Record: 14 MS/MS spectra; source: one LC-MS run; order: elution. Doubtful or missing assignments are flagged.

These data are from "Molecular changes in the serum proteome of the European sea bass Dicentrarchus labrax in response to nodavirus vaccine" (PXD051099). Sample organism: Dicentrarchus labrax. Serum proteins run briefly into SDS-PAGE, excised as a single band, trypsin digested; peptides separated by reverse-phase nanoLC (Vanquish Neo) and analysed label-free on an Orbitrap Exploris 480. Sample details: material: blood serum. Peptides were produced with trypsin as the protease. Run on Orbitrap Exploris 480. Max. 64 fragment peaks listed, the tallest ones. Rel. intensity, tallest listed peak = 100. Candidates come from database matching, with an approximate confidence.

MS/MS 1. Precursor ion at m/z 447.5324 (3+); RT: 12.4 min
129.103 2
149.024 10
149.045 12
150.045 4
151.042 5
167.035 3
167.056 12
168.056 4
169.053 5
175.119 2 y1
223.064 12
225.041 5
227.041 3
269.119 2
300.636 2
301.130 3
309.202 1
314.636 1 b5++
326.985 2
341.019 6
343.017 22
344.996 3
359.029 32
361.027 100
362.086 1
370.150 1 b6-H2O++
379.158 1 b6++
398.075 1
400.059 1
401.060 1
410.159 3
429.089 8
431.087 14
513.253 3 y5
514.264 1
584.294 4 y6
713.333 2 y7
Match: HTHDHEAGSGHR
Certainty: 0.80
Competing matches: another sequence or form - 0.20

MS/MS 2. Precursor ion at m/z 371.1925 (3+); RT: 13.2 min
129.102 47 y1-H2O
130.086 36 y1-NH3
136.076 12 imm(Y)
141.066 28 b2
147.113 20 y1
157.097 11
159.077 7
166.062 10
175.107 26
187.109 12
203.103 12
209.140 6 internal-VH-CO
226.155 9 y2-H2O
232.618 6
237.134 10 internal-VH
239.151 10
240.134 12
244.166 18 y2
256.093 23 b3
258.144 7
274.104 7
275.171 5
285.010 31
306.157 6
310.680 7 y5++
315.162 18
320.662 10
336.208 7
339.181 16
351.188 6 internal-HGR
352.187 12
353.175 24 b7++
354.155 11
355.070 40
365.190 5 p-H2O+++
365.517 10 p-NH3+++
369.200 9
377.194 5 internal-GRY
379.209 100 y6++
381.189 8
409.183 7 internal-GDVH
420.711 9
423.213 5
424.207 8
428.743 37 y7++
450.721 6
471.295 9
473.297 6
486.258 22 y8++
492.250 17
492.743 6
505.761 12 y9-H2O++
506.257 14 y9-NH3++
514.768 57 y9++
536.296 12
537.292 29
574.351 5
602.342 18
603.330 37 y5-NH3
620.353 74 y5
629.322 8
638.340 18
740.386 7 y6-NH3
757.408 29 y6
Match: T[Dehydrated]GDVHGRYPK
Certainty: 0.90
Competing matches: -
Modified residues: dehydration on T1 | Elemental formula: C49H74N16O14 | Order not fixed by the main ion series: G6-R7

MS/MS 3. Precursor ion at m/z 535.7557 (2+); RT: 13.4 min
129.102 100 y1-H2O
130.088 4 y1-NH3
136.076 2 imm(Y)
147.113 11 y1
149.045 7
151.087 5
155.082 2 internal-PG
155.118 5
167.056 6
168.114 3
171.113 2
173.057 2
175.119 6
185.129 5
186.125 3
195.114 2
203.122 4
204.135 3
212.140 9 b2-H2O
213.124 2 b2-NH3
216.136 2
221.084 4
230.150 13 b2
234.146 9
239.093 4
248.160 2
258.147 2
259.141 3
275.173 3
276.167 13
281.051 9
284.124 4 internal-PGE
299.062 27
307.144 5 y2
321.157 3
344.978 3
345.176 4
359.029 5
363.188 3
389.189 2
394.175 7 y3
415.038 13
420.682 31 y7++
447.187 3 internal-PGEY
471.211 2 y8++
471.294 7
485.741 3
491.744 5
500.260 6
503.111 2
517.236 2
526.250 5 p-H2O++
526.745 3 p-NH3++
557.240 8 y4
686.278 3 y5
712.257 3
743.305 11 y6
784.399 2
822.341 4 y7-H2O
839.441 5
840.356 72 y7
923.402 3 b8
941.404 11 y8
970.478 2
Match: KTPGEYSC[Carbamidomethyl]K with an M+1 precursor
Certainty: 0.99
Competing matches: -
Modified residues: carbamidomethylation on C8 | Elemental formula: C45H72N12O16S | Organism: Dicentrarchus labrax | Order not fixed by the main ion series: none

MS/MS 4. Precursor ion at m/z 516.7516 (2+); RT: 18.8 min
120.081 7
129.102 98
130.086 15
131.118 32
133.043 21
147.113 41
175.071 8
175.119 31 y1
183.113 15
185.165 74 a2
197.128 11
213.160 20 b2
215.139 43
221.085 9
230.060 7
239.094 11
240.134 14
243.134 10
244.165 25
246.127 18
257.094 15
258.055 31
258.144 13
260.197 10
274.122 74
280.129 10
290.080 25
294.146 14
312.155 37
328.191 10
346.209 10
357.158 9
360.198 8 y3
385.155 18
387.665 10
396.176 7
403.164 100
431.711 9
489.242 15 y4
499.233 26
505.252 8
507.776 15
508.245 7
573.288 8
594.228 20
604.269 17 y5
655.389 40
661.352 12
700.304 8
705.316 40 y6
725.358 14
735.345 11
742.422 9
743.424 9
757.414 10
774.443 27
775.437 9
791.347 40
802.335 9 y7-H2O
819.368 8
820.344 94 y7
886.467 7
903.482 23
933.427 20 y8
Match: VLDTN[Deamidated]EQGR
Certainty: 0.99
Competing matches: -
Modified residues: deamidation on N5 | Elemental formula: C41H69N13O18 | Organism: Dicentrarchus labrax | Order not fixed by the main ion series: Q7-G8

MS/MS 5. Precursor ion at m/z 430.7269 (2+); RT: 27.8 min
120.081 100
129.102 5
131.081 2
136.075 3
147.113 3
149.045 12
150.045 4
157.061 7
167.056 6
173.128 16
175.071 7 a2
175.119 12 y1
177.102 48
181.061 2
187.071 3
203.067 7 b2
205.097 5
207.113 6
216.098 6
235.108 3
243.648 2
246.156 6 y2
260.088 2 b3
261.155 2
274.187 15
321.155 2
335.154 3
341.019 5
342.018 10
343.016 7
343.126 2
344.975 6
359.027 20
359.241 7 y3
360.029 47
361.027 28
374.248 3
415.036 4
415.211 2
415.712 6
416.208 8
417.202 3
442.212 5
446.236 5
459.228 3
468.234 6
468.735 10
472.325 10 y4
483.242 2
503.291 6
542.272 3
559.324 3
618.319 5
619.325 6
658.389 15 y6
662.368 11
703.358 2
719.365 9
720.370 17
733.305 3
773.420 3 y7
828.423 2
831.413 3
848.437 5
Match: SDGQ[Deamidated]LLAR
Certainty: 0.90
Competing matches: -
Modified residues: deamidation on Q4 | Elemental formula: C35H61N11O14 | Organism: Dicentrarchus labrax | Order not fixed by the main ion series: none

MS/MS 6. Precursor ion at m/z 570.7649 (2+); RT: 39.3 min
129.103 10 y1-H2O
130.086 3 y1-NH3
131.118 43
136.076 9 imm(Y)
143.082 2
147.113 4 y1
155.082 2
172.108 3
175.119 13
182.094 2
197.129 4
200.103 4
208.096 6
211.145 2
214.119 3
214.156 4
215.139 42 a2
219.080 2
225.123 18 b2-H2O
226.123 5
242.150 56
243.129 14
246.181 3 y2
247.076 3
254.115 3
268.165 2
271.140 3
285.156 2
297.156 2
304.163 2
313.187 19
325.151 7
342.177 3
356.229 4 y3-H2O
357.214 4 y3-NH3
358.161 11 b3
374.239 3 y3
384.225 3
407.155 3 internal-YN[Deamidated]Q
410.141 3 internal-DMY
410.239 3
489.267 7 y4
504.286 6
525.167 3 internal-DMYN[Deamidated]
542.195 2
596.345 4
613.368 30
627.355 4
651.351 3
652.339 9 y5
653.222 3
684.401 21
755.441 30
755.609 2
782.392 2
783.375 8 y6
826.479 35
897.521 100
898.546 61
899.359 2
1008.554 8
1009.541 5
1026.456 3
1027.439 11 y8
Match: LEDMYN[Deamidated]QVK
Certainty: 0.99
Competing matches: -
Modified residues: deamidation on N6 | Elemental formula: C49H77N11O18S | Organism: Dicentrarchus labrax | Order not fixed by the main ion series: E2-D3

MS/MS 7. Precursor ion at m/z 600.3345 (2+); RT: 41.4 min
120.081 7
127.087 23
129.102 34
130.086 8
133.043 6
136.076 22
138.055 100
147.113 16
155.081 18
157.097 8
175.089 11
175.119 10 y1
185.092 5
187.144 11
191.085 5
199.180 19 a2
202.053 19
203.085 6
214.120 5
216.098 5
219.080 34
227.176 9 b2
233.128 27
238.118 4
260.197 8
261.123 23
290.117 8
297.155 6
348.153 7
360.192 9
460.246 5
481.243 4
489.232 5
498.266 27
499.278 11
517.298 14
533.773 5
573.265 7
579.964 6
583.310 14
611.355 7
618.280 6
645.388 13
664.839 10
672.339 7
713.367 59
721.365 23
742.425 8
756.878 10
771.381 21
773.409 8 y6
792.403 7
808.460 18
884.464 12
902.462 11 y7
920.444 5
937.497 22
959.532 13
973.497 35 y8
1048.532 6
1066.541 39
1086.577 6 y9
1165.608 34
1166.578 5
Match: ILAQ[Deamidated]QEEIVR
Certainty: 0.70
Competing matches: another sequence or form - 0.30

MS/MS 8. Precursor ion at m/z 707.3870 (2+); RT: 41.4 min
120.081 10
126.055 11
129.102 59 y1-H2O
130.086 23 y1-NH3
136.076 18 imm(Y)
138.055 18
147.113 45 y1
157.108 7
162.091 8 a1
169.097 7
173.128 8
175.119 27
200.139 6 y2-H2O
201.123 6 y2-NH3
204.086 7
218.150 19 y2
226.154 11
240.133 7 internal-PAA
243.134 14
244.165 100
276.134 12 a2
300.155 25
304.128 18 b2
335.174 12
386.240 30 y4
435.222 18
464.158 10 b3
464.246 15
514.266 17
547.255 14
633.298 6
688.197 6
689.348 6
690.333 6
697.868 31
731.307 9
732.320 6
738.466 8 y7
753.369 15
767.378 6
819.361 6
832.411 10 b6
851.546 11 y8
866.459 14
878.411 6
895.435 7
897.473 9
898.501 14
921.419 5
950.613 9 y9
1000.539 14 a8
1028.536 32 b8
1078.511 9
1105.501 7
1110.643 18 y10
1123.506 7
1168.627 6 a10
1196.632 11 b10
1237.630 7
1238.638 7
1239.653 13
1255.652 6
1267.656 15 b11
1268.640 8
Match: [Delta:H(2)C(2)]-YNC[Carbamidomethyl]VIRPVPAAK
Certainty: 0.85
Competing matches: another sequence or form - 0.15
Modified residues: an acetaldehyde adduct on the N-terminus and carbamidomethylation on C3 | Organism: Dicentrarchus labrax | Order not fixed by the main ion series: Y1-N2, P7-V8, P9-A10

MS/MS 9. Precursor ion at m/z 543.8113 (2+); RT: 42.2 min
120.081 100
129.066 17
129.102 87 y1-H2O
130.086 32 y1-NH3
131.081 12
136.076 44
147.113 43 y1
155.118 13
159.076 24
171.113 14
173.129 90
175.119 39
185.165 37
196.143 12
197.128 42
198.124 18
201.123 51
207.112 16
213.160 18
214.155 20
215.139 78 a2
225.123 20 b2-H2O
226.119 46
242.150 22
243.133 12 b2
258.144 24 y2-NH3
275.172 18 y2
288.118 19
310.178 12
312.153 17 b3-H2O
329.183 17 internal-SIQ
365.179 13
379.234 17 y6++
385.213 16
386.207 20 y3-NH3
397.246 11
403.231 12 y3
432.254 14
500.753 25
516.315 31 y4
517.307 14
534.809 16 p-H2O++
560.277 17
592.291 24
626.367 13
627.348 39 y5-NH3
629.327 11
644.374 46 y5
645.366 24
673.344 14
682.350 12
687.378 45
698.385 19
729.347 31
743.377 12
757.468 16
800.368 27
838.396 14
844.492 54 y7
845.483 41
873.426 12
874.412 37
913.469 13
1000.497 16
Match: Q[Deamidated]LSIQLQQK
Certainty: 0.95
Competing matches: -
Modified residues: deamidation on Q1 | Elemental formula: C47H83N13O16 | Order not fixed by the main ion series: Q1-L2

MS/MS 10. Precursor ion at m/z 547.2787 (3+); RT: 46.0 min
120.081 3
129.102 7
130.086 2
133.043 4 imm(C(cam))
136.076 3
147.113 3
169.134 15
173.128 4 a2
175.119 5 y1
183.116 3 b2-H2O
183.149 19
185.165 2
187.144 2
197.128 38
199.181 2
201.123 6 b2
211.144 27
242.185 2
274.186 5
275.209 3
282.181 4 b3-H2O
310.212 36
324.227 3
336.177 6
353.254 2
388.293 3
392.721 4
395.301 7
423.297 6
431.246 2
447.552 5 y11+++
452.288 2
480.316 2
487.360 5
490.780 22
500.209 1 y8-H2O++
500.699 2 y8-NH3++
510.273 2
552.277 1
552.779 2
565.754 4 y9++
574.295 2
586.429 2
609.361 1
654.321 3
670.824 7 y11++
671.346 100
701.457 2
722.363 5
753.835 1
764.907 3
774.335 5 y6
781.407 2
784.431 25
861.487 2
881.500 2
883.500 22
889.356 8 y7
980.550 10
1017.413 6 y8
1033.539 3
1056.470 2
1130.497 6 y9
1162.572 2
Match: LSVPIIQN[Deamidated]SQC[Carbamidomethyl]SHR
Certainty: 0.85
Competing matches: another sequence or form - 0.15
Modified residues: deamidation on N8 and carbamidomethylation on C11 | Elemental formula: C68H114N22O23S | Order not fixed by the main ion series: L1-S2, P4-I5, S9-H13

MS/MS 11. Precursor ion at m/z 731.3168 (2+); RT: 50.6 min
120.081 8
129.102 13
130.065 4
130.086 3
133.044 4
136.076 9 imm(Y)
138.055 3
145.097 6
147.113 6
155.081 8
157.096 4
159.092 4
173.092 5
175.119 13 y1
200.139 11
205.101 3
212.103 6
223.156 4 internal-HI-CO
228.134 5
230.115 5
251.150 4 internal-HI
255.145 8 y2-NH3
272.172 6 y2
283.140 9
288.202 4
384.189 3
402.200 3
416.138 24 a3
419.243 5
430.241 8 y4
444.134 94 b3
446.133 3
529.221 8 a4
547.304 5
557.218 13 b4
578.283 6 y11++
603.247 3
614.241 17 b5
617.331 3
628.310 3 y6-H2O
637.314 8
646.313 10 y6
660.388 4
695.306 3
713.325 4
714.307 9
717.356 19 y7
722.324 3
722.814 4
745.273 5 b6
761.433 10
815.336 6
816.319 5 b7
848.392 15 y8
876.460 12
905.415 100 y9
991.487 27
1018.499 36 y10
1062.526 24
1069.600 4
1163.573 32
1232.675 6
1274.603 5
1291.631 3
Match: C[Pyro-carbamidomethyl]YHIGMASESAPR
Certainty: 0.75
Competing matches: another sequence or form - 0.25

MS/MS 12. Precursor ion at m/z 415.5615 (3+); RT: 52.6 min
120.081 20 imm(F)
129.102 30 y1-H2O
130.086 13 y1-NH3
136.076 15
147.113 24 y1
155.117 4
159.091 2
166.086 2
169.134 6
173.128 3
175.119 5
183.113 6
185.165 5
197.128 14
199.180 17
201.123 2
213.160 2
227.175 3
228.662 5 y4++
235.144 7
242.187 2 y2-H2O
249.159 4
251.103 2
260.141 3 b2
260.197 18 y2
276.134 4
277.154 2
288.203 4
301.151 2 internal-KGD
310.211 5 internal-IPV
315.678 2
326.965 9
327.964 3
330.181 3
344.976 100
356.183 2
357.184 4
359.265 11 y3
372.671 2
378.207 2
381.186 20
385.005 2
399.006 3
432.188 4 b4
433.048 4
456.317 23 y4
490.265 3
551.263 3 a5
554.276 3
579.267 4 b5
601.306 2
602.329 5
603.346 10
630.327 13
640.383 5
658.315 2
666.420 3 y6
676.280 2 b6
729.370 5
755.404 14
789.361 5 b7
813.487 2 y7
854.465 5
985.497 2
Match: MKGDFN[Ammonia-loss]IPVIK
Certainty: 0.75
Competing matches: another sequence or form - 0.25

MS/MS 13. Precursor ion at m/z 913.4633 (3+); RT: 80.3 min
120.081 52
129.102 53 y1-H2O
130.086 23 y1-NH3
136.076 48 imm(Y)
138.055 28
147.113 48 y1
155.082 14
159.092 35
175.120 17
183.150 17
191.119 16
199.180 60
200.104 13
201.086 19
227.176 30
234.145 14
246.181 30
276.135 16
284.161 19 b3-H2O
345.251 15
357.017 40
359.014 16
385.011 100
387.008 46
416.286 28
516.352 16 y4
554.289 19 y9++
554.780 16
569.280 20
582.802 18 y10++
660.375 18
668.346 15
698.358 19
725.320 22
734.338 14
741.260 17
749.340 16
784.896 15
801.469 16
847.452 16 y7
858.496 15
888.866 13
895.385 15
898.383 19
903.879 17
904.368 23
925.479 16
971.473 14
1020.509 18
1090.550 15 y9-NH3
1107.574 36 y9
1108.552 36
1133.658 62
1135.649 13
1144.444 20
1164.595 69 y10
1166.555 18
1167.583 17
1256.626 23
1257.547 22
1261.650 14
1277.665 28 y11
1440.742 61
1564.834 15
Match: TSLEQSMKDLQAQLGPYTDDLKQK with an M+1 precursor
Certainty: 0.90
Competing matches: -
Modified residues: none | Elemental formula: C117H193N31O42S | Organism: Dicentrarchus labrax | Order not fixed by the main ion series: T1-Q13, P16-Y17, T18-D20, L21-Q23

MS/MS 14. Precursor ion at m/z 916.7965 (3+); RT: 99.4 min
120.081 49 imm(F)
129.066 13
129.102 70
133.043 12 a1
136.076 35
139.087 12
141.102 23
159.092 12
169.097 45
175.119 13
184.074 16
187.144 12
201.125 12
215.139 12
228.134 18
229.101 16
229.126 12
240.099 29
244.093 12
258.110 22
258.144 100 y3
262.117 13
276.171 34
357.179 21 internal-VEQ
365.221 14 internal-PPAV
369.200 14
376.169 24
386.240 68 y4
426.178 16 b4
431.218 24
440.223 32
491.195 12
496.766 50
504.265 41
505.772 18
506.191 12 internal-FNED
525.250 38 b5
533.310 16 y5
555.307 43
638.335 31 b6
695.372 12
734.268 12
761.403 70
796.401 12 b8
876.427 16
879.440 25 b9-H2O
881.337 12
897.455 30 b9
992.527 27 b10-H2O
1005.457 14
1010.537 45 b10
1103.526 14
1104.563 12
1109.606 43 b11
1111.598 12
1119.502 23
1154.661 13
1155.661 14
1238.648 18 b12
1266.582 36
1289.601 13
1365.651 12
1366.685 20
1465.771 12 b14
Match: C[Carbamidomethyl]PPAVIGTTLVEQVFNEDPM[Oxidation]FKPAA with an M+1 precursor
Certainty: 0.80
Competing matches: C[Carbamidomethyl]PPAVIGTTLVEQVFN[Deamidated]EDPM[Oxidation]FKPAA - 0.05; another sequence or form - 0.15
A deamidated peptide is hard to tell from a heavier isotope of the unmodified one.
Organism: Dicentrarchus labrax